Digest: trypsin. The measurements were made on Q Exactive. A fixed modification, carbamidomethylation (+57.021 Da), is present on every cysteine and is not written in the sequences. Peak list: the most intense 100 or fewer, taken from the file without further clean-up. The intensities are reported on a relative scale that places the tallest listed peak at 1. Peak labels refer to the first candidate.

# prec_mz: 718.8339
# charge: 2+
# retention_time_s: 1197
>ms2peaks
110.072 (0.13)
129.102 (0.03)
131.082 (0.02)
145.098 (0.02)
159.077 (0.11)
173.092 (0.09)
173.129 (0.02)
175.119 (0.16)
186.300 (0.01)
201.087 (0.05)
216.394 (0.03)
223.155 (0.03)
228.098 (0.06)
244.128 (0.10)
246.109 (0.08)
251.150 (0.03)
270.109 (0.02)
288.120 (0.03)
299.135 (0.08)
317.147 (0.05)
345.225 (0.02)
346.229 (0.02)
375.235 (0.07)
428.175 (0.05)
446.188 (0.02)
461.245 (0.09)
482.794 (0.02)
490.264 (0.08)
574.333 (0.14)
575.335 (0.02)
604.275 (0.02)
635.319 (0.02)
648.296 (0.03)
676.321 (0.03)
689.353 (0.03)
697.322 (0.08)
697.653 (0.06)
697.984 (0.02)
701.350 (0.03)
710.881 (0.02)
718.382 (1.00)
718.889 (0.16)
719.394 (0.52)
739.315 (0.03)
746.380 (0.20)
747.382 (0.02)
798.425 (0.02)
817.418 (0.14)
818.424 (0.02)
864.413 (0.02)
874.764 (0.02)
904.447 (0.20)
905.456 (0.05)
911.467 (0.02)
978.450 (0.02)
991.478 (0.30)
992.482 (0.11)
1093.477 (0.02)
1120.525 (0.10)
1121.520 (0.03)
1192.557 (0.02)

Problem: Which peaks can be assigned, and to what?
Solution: 175.119: y_1, 461.245: y_5, 574.333: y_6, 689.353: y_7, 746.380: y_8, 817.418: y_9, 904.447: y_10, 991.478: y_11, 1120.525: y_12, 159.077: b_2, 246.109: b_3, 317.147: b_4, 446.188: b_5, 228.098: b_3-H2O, 299.135: b_4-H2O, 428.175: b_5-H2O, 131.082: a_2, 173.092: int(AE-CO), 201.087: int(AE), 270.109: int(SAE-H2O), 288.120: int(SAE), 575.335: y_6 13C, 747.382: y_8 13C, 818.424: y_9 13C, 905.456: y_10 13C, 992.482: y_11 13C, 1121.520: y_12 13C

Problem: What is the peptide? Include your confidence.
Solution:
#1 TGSAESSAGDIGSAAR (99%)